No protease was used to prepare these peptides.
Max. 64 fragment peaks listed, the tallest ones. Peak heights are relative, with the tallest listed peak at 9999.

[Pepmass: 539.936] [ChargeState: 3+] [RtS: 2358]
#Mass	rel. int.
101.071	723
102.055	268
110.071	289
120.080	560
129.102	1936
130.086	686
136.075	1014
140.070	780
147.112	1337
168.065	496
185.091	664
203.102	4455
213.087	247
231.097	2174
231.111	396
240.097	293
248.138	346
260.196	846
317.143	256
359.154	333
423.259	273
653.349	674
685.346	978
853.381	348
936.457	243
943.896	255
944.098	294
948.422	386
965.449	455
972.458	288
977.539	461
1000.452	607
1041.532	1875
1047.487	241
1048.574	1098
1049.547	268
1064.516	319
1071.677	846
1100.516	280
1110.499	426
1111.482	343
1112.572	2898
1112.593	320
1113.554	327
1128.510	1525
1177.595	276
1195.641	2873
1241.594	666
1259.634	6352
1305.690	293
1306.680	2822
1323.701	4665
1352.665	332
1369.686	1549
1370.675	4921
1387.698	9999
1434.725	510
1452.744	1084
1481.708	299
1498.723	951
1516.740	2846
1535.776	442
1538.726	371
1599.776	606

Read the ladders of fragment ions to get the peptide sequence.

The precursor at m/z 539.936, charge 3+, has a neutral mass of 1616.786 Da.

From a start of water plus a proton (19.018), the y ions read from the C-terminal end:
y1 147.112: +128.094 = K
y2 260.196: +113.084 = L/I
y3 423.259: +163.063 = Y
y ion 1041.532: +618.273 = residues left unassigned
y ion 1112.572: +71.040 = A
y ion 1259.634: +147.062 = F
y ion 1387.698: +128.064 = Q
y ion 1516.740: +129.042 = E
MH+ minus the last y ion: 101.05 = T

b ladder from the N-terminus, baseline proton = 1.007:
b2 231.097: +230.090 = possibly E + T, or M + V (order not shown)
b3 359.154: +128.057 = Q

Result: TEQFA{618.273}YLK, incomplete where a mass is shown. L = Leu or Ile.

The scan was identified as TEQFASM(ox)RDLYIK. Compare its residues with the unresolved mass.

- SM(ox)RDL: calculated 618.280, observed 618.273
Calculated mass 1616.787 Da; observed 1616.786 Da.

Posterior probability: 0.99
Identified fragments: 1387.70: y11, 1259.63: y10, 1370.68: y11-NH3, 1323.70: y11-CH4SO, 203.10: a2, 1112.57: y9, 1195.64: y10-CH4SO, 1516.74: y12, 231.10: b2, 129.10: y1-H2O, 1041.53: y8, 1369.69: y11-H2O, 147.11: y1, 1048.57: y9-CH4SO, 1452.74: y12-CH4SO, 136.08: imm. Y, 685.35: y11-H2O 2+, 1498.72: y12-H2O, 260.20: y2, 101.07: imm. Q, 130.09: y1-NH3, 120.08: imm. F, 977.54: y8-CH4SO, 359.15: b3, 423.26: y3, 102.06: imm. E, 213.09: b2-H2O